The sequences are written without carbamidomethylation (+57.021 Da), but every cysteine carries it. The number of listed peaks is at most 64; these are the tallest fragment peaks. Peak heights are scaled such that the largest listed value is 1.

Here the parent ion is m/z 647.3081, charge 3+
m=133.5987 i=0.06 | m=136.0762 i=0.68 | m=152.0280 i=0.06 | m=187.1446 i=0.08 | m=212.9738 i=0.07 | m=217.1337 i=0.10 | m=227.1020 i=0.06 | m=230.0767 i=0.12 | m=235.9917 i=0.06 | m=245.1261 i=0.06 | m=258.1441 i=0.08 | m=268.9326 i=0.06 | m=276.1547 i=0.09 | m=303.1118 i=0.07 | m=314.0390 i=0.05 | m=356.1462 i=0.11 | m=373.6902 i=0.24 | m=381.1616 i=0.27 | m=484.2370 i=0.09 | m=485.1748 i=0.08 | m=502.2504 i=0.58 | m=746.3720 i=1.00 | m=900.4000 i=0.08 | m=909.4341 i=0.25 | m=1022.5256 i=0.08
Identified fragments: 136.0762 is imm Y, 217.1337 is internal PF-CO, 227.1020 is internal PE, 230.0767 is b(2), 245.1261 is internal PF, 258.1441 is y(2)-H2O, 276.1547 is y(2), 303.1118 is internal ACA, 356.1462 is internal PEE, 373.6902 is y(6) 2+, 484.2370 is y(4)-H2O, 502.2504 is y(4), 746.3720 is y(6), 909.4341 is y(7), 1022.5256 is y(8)
Leading candidate: DNTTIACAALYPFPEEK - highly likely
Mods: only the fixed ones
Theoretical neutral mass: 1938.9033 Da
Share of listed intensity explained: 81%
Cleavages seen: 6 of 16
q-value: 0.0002
Protein's organism: Escherichia coli
Order taken from the database: D1-N2, T3-A9, P12-F13, P14-E15, E16-K17

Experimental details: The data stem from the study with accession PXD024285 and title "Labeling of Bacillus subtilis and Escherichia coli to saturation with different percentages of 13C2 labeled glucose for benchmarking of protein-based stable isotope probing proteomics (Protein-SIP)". The study covers Escherichia coli and Bacillus subtilis subsp. subtilis 6051-HGW. Sample details: strain: K12; material: cells; medium: M9 minimal medium with glucose; treatment: glucose-2-13C labeling; dose: 0% 13C2 glucose (natural abundance). The protease used was trypsin. Spectra were acquired by HCD fragmentation; the instrument was Q Exactive Plus.